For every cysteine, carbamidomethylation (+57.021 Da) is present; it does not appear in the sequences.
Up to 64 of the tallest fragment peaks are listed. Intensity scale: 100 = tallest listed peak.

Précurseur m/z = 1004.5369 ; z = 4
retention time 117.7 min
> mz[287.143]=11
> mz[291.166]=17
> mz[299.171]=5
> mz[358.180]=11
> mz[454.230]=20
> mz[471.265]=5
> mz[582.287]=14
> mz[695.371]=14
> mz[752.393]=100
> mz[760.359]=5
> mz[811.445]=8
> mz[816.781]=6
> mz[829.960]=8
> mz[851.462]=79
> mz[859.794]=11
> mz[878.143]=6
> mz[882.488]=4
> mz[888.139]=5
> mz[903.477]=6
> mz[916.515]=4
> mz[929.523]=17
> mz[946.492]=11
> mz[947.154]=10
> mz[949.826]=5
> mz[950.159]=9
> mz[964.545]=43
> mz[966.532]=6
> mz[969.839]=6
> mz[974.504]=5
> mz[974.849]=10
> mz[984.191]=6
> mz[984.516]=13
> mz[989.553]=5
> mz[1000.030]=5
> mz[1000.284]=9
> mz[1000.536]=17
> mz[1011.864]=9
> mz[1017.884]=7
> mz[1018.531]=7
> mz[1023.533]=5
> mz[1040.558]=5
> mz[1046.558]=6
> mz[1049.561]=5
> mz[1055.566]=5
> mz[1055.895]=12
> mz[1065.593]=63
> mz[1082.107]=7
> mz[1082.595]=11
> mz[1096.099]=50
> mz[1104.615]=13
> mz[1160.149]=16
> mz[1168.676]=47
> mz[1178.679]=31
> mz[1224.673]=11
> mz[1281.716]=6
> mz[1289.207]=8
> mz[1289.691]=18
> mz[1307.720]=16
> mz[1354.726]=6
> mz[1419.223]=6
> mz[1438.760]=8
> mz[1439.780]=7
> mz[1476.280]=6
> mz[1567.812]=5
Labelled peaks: 291.166 is y3 | 454.230 is y4 | 582.287 is y5 | 695.371 is y6 | 752.393 is y7 | 851.462 is y8 | 964.545 is y9 | 1065.593 is y10 | 1178.679 is y11 | 1307.720 is y12 | 1438.760 is y13 | 1567.812 is y14 | 949.826 is y23+++ | 287.143 is b2 | 358.180 is b3 | 471.265 is b4 | 1168.676 is b10 | 929.523 is b15++ | 1096.099 is b17++ | 1160.149 is b18++ | 1224.673 is b19++ | 816.781 is b19+++ | 859.794 is b20+++ | 1354.726 is b21++ | 903.477 is b21+++ | 1419.223 is b22++ | 946.492 is b22+++ | 984.191 is b23+++ | 1055.566 is b25+++ | 1000.030 is parent-H2O++++ | 1000.284 is parent-NH3++++ | 299.171 is int. GLQ | 950.159 is y23+++ isotope | 1000.536 is parent-NH3++++ isotope | 1055.895 is b25+++ isotope
ID: (+42.01)-MLALISRLLDWFRSLFWKEEMELTLVGLQYSGK (confidence 99%)
Modifications: acetylation on the N-terminus | Theoretical neutral mass: 4014.1151 Da | Precursor error: +0.8 ppm | Intensity explained: 76% | Backbone bonds with an ion: 19 of 32 | Organism: Homo sapiens | Residues the ladder does not order: M1-L2, I5-D10, W11-L15, F16-W17, S31-K33

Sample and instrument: Sampled organism(s): Homo sapiens. Proteomic comparison of early stage (IA/IB) lung adenocarcinoma tumor tissue with matched adjacent non-malignant lung tissue from current or former smokers, 38 paired samples. Each sample was analysed in triplicate LC-MS/MS runs in randomized blocks; proteins were related to clinicopathological variables and survival. Sample conditions: material: lung tissue; clinical group: lung adenocarcinoma tumor; method: nanoLC-MS/MS, Q Exactive Plus, data-dependent, label-free. Proteolytic enzyme: trypsin. The fragments were produced by HCD.